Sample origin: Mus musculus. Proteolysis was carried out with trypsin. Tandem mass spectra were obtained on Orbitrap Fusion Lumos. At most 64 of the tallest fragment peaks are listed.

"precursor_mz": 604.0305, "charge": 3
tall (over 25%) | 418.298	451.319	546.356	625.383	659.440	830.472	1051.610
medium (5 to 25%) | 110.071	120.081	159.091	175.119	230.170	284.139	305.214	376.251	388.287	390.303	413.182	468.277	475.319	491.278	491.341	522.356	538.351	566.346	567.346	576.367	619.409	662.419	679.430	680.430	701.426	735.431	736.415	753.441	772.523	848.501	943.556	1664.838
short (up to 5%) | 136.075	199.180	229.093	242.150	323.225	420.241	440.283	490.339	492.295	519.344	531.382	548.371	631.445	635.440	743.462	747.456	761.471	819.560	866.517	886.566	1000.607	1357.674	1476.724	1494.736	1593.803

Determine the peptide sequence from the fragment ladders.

Precursor neutral mass is 1809.070 Da (m/z 604.0305, charge state 3+).

Reading the y ions from the C-terminus, with water plus a proton (19.018) as the start:
y1 451.319: +432.301 = K(+304.21)
y2 566.346: +115.027 = D
y3 679.430: +113.084 = L/I
From the final y ion to the full peptide (MH+): 1130.65 = an open gap

b series from the N-terminal end, starting value H+ (1.007):
b1 418.298: +417.291 = L/I with the terminal +304.21
b2 546.356: +128.058 = Q
b3 659.440: +113.084 = L/I
b4 772.523: +113.083 = L/I
b5 886.566: +114.043 = N
b6 1000.607: +114.041 = N

Across the two ladders, b 1000.607 to the complement of y 679.430: 131.05 = M

The sequence assigned to this spectrum is (+304.21)-IQLINNMLDK(+304.21), and its computed mass is 1809.068 Da. Note that the steps do not separate L from I.

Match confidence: confident, 99%
Fragment matches:
ion	m/z
y1	451.319
y2	566.346
y3	679.430
b1	418.298
b2	546.356
b3	659.440
b4	772.523
b5	886.566
b6	1000.607
a1	390.303
a3	631.445
cleaved tag	305.214
Further peaks fit a co-eluting peptide: (+304.21)-IPWELLQSSK(+304.21) (3+), giving y2 538.351, y3 625.383, b3 701.426, y4 753.441, b4 830.472, b5 943.556